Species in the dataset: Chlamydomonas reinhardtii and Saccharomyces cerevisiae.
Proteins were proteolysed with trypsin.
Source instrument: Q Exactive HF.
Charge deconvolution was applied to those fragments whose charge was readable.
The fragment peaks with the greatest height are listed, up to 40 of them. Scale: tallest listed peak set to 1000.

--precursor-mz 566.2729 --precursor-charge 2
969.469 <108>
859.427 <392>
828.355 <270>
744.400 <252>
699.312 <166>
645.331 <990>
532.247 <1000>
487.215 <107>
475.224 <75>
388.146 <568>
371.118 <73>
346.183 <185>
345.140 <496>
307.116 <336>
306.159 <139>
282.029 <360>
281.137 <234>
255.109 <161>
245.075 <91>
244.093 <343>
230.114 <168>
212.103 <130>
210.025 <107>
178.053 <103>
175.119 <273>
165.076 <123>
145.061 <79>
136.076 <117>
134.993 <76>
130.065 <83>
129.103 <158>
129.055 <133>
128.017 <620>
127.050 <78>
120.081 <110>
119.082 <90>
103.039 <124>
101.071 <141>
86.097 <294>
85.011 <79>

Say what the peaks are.
532.247 (y(5)); 645.331 (y(6)); 388.146 (b(3)); 859.427 (y(8)); 244.093 (QD internal); 86.097 (imm(L/I)); 175.119 (y(1)); 744.400 (y(7)); 346.183 (y(3)); 255.109 (b(2)-H2O); 101.071 (imm(Q)); 969.469 (y(9)-H2O); 487.215 (b(4)); 145.061 (b(1)); 475.224 (y(4)); 371.118 (b(3)-NH3)

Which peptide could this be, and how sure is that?
(carb)-TQDVLGENGR, fairly confident, 90%

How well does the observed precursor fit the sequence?
Theoretical m/z 566.2731; mass error -0.3 ppm.

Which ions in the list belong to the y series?
y1, y3, y4, y5, y6, y7 and y8.